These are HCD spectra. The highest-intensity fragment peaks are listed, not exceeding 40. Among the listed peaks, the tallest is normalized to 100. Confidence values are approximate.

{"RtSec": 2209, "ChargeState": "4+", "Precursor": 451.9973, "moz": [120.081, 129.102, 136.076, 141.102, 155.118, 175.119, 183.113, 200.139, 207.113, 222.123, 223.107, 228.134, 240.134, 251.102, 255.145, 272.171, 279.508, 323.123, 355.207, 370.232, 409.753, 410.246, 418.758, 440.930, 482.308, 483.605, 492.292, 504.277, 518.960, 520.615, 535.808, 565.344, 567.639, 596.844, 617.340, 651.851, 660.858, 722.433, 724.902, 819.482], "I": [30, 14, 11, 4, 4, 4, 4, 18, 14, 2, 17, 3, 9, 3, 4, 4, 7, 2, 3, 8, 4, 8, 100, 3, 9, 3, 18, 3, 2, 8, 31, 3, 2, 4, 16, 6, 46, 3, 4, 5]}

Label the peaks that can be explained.
175.119 [y1 +R], 272.171 [y2 +P], 482.308 [y4 +PI], 370.232 [y6^2 +TR], 418.758 [y7^2 +P], 279.508 [y7^3], 492.292 [y8^2 +F], 535.808 [y9^2 +S], 617.340 [y10^2 +Y], 660.858 [y11^2 +S], 255.145 [y2-NH3], 722.433 [y6-NH3], 819.482 [y7-NH3], 409.753 [y7-H2O^2], 410.246 [y7-NH3^2], 651.851 [y11-H2O^2], 223.107 [internal SY-CO], 251.102 [internal SY], 355.207 [internal PTR], 565.344 [internal PTRPI], 120.081 [F immonium], 136.076 [Y immonium]

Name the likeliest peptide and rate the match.
SQLRSYSFPTRPIPR
ID confidence: 0.90